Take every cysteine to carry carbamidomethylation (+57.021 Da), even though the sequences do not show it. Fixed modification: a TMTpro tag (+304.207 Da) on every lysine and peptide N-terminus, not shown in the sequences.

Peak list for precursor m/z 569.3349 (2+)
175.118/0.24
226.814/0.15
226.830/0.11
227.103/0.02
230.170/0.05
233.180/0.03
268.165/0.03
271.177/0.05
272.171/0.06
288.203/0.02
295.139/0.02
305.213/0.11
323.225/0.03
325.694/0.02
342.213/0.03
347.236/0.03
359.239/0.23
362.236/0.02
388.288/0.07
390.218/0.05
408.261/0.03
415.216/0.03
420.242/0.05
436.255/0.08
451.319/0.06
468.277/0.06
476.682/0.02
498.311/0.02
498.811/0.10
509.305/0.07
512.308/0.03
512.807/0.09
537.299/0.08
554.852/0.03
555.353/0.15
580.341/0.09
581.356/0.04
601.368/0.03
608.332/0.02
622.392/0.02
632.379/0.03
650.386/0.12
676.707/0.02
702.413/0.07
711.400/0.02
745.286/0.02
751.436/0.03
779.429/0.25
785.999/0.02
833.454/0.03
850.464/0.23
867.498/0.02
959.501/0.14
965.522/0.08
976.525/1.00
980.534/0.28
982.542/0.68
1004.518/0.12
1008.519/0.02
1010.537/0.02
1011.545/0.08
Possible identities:
1) MTLEAIR, probability 99%
Calculated monoisotopic mass: 1136.6548 Da | Mass error: +0.4 ppm | Cleavages seen: 6 of 6 | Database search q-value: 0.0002 | Precursor neutral mass: 1136.655 Da | Order taken from the database: none
Fragment assignments:
ion	m/z
y1 +R	175.118
y2 +I	288.203
y3 +A	359.239
y5 +LE	601.368
y6 +T	702.413
b1 +M	436.255
b2 +T	537.299
b3 +L	650.386
b4 +E	779.429
b5 +A	850.464
y2-NH3	271.177
y3-NH3	342.213
b3-H2O	632.379
a1	408.261
a2	509.305
a3	622.392
a4	751.436
TLEA internal	415.216
intact tag	305.213

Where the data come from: The proteins had been digested by trypsin. Instrument | Orbitrap Fusion Lumos.